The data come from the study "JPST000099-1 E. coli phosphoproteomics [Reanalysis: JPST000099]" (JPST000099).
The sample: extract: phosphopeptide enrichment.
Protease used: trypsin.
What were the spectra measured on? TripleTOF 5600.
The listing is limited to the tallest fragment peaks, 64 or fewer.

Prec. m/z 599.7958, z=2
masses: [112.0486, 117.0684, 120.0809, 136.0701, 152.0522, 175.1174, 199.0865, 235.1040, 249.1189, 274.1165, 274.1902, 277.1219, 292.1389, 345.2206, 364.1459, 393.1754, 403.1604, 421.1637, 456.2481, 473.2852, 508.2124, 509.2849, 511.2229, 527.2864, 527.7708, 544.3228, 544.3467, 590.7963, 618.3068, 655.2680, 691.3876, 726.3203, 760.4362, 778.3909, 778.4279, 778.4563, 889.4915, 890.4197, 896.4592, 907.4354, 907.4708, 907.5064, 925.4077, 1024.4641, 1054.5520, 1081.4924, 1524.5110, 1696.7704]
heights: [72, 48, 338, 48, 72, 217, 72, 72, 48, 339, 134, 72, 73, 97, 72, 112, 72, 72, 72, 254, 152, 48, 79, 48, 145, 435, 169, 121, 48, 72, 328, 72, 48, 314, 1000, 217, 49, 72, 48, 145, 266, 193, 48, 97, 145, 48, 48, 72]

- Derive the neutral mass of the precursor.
  Mass (neutral) 1197.577 Da, computed as (m/z − 1.00728) × 2.

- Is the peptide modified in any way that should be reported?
  Modifications to report: none.

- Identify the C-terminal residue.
  R = arginine.

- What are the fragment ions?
  175.1174 y_1 +R
274.1902 y_2 +V
345.2206 y_3 +A
473.2852 y_4 +Q
544.3228 y_5 +A
691.3876 y_6 +F
778.4279 y_7 +S
907.4708 y_8 +E
1054.5520 y_9 +F
527.7708 y_9²⁺
421.1637 b_4
508.2124 b_5 +S
655.2680 b_6 +F
726.3203 b_7 +A
925.4077 b_9 +QA
1024.4641 b_10 +V
456.2481 y_4-NH3
527.2864 y_5-NH3
890.4197 y_8-NH3
274.1165 b_3-H2O
403.1604 b_4-H2O
393.1754 a_4
590.7963 precursor-H2O²⁺
277.1219 int(FE)
511.2229 int(FESF)
120.0809 Imm-F

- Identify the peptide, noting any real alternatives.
  GSFESFAQAVR (confidence 0.99)

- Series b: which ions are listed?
  b4, b5, b6, b7, b9 and b10.